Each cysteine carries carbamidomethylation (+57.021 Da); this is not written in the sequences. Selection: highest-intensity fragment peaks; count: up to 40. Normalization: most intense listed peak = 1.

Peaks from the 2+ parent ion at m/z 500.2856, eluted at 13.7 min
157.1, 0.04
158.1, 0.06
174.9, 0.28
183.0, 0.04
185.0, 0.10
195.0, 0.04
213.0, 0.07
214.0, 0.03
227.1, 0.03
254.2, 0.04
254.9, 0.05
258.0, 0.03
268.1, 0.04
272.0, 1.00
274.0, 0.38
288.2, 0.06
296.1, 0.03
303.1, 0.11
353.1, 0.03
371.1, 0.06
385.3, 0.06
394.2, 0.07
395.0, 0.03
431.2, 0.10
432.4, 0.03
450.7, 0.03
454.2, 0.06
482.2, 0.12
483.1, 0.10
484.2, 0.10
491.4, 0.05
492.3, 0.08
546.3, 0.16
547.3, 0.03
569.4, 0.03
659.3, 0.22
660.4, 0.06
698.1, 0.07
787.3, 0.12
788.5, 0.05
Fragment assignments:
* 174.9 = y1 +R
* 303.1 = y2 +Q
* 546.3 = y4 +NE
* 274.0 = y4^2+
* 659.3 = y5 +L
* 787.3 = y6 +Q
* 394.2 = y6^2+
* 450.7 = y7^2+ +I
* 213.0 = b2 +VI
* 454.2 = b4 +QL
* 157.1 = y1-H2O
* 158.1 = y1-NH3
* 195.0 = b2-H2O
* 185.0 = a2
* 491.4 = precursor-H2O^2+
* 547.3 = y4 iso1
* 660.4 = y5 iso1
* 788.5 = y6 iso1
Proposed sequence: VIQLNEQR, probability 99%
Mods: none
Mass error: +5.8 ppm
Explained intensity: 47%
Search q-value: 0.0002
Precursor neutral mass: 998.557 Da

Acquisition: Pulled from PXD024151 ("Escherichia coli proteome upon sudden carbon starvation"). Sample organism: Escherichia coli. Recorded for this sample: material: cells. Proteolytic enzyme: trypsin. These are CID spectra acquired on LTQ Orbitrap Elite. Expect fragment mass errors of up to 0.5 m/z.